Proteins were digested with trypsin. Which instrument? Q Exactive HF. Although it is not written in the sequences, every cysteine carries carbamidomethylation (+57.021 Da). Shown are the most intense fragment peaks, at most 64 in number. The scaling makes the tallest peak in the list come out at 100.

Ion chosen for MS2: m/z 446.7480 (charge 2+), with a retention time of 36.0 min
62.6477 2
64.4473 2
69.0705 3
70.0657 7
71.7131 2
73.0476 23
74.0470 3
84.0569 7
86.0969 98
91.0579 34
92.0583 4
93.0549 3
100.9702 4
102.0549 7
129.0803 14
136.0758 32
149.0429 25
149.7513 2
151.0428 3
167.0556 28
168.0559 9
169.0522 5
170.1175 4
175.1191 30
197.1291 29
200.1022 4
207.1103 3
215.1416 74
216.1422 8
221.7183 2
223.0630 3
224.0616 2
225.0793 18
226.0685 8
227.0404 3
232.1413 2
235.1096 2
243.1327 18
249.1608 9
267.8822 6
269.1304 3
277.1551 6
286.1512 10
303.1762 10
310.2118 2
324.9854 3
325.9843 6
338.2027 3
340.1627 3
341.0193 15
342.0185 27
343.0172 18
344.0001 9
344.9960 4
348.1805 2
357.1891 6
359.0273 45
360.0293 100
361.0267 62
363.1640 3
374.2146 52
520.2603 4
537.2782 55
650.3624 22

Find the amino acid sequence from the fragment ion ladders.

The precursor ion at m/z 446.7480 carries charge 2+, so its neutral mass is 891.481 Da.

y series (read from the C-terminus; start 19.018, water plus a proton):
y1 175.1191: +156.1013 = R
y2 303.1762: +128.0571 = Q
y3 374.2146: +71.0384 = A
y4 537.2782: +163.0636 = Y
y5 650.3624: +113.0842 = L/I
MH+ exceeds the last y ion by 242.13, corresponding to a gap that may be E + L/I, or K + N (this step gives no order)

These steps get as far as [242.13]LYAQR, leaving the gaps open. L is written for L/I.

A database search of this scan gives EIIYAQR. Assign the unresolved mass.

EI weighs 242.127, for the gap of 242.13.
Total: 891.481 Da calculated, 891.481 Da from the precursor.

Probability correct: 0.99
Fragment matches: 86.10 (imm L/I), 102.05 (a1), 136.08 (imm Y), 175.12 (y1), 200.10 (internal AQ), 215.14 (a2), 235.11 (internal YA), 243.13 (b2), 249.16 (internal IY-CO), 277.16 (internal IY), 286.15 (y2-NH3), 303.18 (y2), 357.19 (y3-NH3), 363.16 (internal YAQ), 374.21 (y3), 537.28 (y4), 650.36 (y5)